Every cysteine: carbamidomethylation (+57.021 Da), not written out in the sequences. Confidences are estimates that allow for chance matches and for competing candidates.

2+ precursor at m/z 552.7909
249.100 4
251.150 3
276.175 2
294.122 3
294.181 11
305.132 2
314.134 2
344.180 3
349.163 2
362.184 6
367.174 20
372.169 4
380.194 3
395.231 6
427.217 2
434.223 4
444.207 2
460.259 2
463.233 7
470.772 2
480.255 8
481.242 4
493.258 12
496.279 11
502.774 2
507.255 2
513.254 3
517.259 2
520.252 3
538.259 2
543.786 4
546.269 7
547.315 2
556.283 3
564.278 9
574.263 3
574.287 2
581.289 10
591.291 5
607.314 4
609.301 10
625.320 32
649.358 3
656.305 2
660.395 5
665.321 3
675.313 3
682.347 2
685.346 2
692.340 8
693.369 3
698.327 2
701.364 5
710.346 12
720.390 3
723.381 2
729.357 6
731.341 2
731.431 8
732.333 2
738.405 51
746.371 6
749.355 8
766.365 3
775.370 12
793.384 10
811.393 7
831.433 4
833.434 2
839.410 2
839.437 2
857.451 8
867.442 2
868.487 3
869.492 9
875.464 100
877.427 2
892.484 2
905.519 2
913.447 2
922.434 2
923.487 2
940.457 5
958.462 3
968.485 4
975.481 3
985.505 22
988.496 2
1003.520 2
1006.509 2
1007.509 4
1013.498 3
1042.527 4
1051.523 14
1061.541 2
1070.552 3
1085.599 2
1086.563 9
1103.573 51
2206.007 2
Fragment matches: 251.150 is int. HL, 294.181 is y2, 344.180 is int. LET, 349.163 is b3-H2O, 362.184 is int. HLE-H2O, 367.174 is b3, 380.194 is int. HLE, 395.231 is y3, 463.233 is b4-NH3, 480.255 is b4, 481.242 is int. HLET, 493.258 is y8-H2O²⁺, 496.279 is y4, 543.786 is precursor-H2O²⁺, 591.291 is b5-H2O, 607.314 is y5-H2O, 609.301 is b5, 625.320 is y5, 692.340 is b6-H2O, 710.346 is b6, 720.390 is y6-H2O, 738.405 is y6, 793.384 is b7-H2O, 811.393 is b7, 857.451 is y7-H2O, 875.464 is y7, 940.457 is b8-H2O, 958.462 is b8, 985.505 is y8-H2O, 1003.520 is y8
Best hit: TQHLETTFK (firm, 99%)
Mass error: +5.5 ppm | Bonds covered: 8 of 8

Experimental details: The sample comes from Adineta vaga. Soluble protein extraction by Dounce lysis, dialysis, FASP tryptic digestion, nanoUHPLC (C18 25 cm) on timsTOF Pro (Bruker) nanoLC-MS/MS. Experimental condition: material: whole animal soluble protein extract. Protease used: trypsin. The instrument used was timsTOF Pro.